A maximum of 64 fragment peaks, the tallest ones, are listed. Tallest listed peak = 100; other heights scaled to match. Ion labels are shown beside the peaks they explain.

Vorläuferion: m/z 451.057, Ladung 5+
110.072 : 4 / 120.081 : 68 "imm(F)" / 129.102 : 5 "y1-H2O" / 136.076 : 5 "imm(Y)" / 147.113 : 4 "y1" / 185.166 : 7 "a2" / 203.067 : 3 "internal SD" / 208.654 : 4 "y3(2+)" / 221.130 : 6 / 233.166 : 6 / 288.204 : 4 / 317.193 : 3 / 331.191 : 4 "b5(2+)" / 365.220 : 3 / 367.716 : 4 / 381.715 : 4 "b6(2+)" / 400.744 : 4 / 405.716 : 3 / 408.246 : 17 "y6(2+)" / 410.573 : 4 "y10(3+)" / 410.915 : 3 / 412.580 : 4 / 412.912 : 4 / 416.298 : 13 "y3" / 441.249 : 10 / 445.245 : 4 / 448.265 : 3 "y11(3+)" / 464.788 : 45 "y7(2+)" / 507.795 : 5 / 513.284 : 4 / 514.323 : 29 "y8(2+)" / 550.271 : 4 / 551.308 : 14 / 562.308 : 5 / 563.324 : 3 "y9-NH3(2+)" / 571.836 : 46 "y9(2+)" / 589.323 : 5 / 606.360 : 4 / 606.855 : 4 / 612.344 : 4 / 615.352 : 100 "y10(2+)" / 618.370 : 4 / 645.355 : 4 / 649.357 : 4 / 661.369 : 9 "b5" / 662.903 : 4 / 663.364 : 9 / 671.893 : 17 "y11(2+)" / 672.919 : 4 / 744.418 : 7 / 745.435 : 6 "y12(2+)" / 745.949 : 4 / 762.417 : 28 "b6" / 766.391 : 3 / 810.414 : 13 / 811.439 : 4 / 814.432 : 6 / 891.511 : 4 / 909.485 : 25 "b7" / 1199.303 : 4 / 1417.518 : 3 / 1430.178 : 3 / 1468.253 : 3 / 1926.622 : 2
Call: VLRYETFISDVLQRDLRK
Est. probability: 99%
Molecular formula: C101H167N29O29; Cleavages seen: 10 of 17; Precursor neutral mass: 2250.249 Da

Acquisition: Sampled organism(s): Homo sapiens. Digestion enzyme: trypsin. Ions fragmented via HCD.